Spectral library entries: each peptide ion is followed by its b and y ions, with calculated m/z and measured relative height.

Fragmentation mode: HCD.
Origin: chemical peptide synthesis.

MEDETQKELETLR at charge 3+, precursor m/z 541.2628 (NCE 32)
175.119:16%[y1] 261.090:26%[b2] 288.203:5%[y2] 376.117:8%[b3] 389.251:21%[y3] 444.761:11%[y7++]
496.205:1%[b8++] 505.160:1%[b4] 508.790:4%[y8++] 518.293:36%[y4] 559.314:30%[y9++] 606.208:2%[b5]
623.836:22%[y10++] 631.377:46%[y5] 681.349:100%[y11++] 745.870:86%[y12++] 760.420:57%[y6] 888.515:36%[y7]
991.404:2%[b8] 1016.573:11%[y8] 1117.621:6%[y9]

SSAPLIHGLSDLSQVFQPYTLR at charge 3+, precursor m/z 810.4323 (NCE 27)
175.071:8%[b2] 175.119:6%[y1] 288.203:4%[y2] 325.187:10%[y5++] 389.251:5%[y3] 462.751:4%[y7++]
539.780:2%[b11++] 552.314:4%[y4] 596.322:5%[b12++] 639.838:5%[b13++] 649.367:100%[y5] 703.867:18%[b14++]
753.402:12%[b15++] 777.425:34%[y6] 826.936:3%[b16++] 924.494:82%[y7] 963.526:6%[b10] 1023.562:23%[y8]
1078.553:7%[b11] 1128.089:5%[b21++] 1128.113:5%[y20++] 1151.621:7%[y9] 1191.637:9%[b12] 1238.653:4%[y10]
1278.669:6%[b13] 1406.727:7%[b14] 1505.796:7%[b15]

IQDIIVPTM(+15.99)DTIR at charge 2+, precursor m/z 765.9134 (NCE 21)
175.119:1%[y1] 242.150:17%[b2] 288.203:1%[y2] 357.177:21%[b3] 389.251:1%[y3] 470.261:30%[b4]
474.745:1%[y8++] 504.278:1%[y4] 583.345:24%[b5] 587.829:1%[y10++] 645.342:1%[y11++] 651.313:1%[y5]
682.413:35%[b6] 709.371:3%[y12++] 752.361:1%[y6] 779.466:1%[b7] 849.413:100%[y7] 948.482:50%[y8]
1061.566:35%[y9] 1174.650:5%[y10] 1289.677:17%[y11]

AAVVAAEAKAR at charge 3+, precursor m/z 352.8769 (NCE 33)
143.081:49%[b2] 175.119:25%[y1] 187.629:1%[y3++] 223.148:7%[y4++] 242.150:14%[b3] 246.156:13%[y2]
287.669:7%[y5++] 323.188:41%[y6++] 341.218:1%[b4] 358.706:50%[y7++] 374.251:19%[y3] 408.240:16%[y8++]
445.288:64%[y4] 457.775:1%[y9++] 574.331:50%[y5] 645.368:69%[y6] 716.405:100%[y7] 815.473:17%[y8]

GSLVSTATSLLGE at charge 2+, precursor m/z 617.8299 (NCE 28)
148.060:35%[y1] 205.082:100%[y2] 258.145:27%[b3] 318.166:24%[y3] 357.213:19%[b4] 431.250:7%[y4]
444.245:5%[b5] 518.282:10%[y5] 545.293:2%[b6] 616.330:5%[b7] 619.330:12%[y6] 690.367:10%[y7]
717.378:5%[b8] 791.415:3%[y8] 804.410:5%[b9] 878.447:12%[y9] 917.494:4%[b10] 977.515:2%[y10]
1030.578:4%[b11]

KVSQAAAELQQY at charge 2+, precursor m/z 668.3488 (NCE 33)
182.081:45%[y1] 228.171:5%[b2] 293.171:5%[b6++] 310.140:35%[y2] 315.203:4%[b3] 328.690:5%[b7++]
393.211:13%[b8++] 438.198:5%[y3] 443.261:6%[b4] 449.753:5%[b9++] 513.783:2%[b10++] 514.298:16%[b5]
551.282:2%[y4] 577.812:5%[b11++] 585.336:31%[b6] 656.373:40%[b7] 751.362:1%[y6] 785.415:100%[b8]
898.499:46%[b9] 1026.558:27%[b10] 1154.616:2%[b11]

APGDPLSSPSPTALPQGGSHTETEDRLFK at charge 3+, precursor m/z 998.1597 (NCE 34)
147.113:3%[y1] 169.097:20%[b2] 226.119:27%[b3] 341.146:85%[b4] 551.282:26%[b6] 563.366:39%[y4]
638.314:20%[b7] 638.320:20%[y10++] 678.393:15%[y5] 710.347:5%[y12++] 725.346:16%[b8] 738.857:11%[y13++]
807.436:5%[y6] 851.413:100%[y15++] 907.955:17%[y16++] 908.484:30%[y7] 909.431:24%[b10] 943.474:7%[y17++]
1037.526:14%[y8] 1042.524:27%[y19++] 1086.040:6%[y20++] 1107.532:5%[b12] 1134.566:34%[y21++] 1138.574:28%[y9]
1178.082:15%[y22++] 1178.569:24%[b13] 1221.598:16%[y23++] 1275.633:12%[y10] 1291.653:11%[b14] 1326.667:12%[y25++]
1362.665:6%[y11] 1419.686:10%[y12] 1476.708:25%[y13] 1604.766:7%[y14] 1701.819:80%[y15] 1814.903:5%[y16]

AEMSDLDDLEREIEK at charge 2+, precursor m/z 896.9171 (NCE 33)
147.113:36%[y1] 201.087:100%[b2] 276.155:31%[y2] 332.127:13%[b3] 389.239:10%[y3] 518.282:5%[y4]
534.186:15%[b5] 630.328:19%[y10++] 647.271:4%[b6] 674.383:24%[y5] 687.841:12%[y11++] 702.801:5%[b12++]
731.357:24%[y12++] 762.297:7%[b7] 796.877:54%[y13++] 803.426:10%[y6] 861.399:12%[y14++] 877.324:5%[b8]
916.510:33%[y7] 1031.537:43%[y8] 1146.564:51%[y9] 1259.648:32%[y10] 1275.552:7%[b11] 1374.675:22%[y11]
1404.595:20%[b12] 1461.707:38%[y12] 1517.679:18%[b13] 1592.747:17%[y13] 1646.721:17%[b14]

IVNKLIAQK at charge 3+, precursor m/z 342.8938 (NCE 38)
138.089:1%[y2++] 147.113:75%[y1] 213.160:12%[b2] 230.150:1%[y4++] 275.171:35%[y2] 327.203:4%[b3]
346.208:100%[y3] 350.739:4%[y6++] 407.761:2%[y7++] 455.298:18%[b4] 459.293:39%[y4] 568.382:5%[b5]
572.377:26%[y5] 700.472:7%[y6] 814.515:3%[y7]

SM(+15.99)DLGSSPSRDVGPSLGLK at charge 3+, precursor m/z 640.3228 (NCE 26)
147.113:2%[y1] 235.075:17%[b2] 260.197:1%[y2] 317.218:1%[y3] 350.102:23%[b3] 463.186:8%[b4]
520.207:1%[b5] 575.246:1%[b11++] 613.349:9%[y12++] 624.780:1%[b12++] 656.865:11%[y13++] 671.409:4%[y7]
700.381:14%[y14++] 728.891:88%[y15++] 770.477:1%[y8] 785.433:26%[y16++] 842.947:100%[y17++] 916.465:2%[y18++]